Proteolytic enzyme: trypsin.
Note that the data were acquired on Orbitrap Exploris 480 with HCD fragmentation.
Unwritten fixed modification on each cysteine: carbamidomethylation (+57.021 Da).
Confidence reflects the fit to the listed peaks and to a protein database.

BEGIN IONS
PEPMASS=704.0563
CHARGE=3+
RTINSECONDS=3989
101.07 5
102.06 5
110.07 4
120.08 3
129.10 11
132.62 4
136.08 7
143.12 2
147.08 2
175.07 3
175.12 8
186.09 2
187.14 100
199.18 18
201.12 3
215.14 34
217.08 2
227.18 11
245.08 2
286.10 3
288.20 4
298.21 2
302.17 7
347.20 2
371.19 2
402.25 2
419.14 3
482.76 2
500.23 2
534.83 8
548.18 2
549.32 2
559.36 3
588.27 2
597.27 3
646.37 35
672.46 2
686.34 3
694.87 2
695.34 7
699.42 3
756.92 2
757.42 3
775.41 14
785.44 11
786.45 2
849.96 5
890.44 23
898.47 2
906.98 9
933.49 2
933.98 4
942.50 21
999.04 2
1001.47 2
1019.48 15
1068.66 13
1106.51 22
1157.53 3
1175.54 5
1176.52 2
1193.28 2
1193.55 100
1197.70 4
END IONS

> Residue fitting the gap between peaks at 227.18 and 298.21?
The spacing of 71.03 matches alanine (A), whose residue mass is 71.04.

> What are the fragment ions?
immonium E	102.06
y1	175.12
a2	199.18
b2	227.18
b3	298.21
y10^2+	534.83
y5	559.36
b7-H2O	695.34
y13^2+	699.42
y14^2+	756.92
y14^2+ 13C	757.42
y15^2+	785.44
y16^2+	849.96
y17-NH3^2+	898.47
y17^2+	906.98
y18-H2O^2+	933.49
y18-NH3^2+	933.98
y18^2+	942.50
y19^2+	999.04
y10	1068.66
y11	1197.70

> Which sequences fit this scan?
LLANEGDTVEPGNKIAIISR - near certain
Further peaks fit a co-eluting peptide: TISSEDEPFNLR, charge 2, m/z 704.34; its peaks: b2 215.14, y2 288.20, b3 302.17, y3 402.25, y4 549.32, y5 646.37, y6 775.41, y7 890.44, y8 1019.48, y9 1106.51, y10 1193.55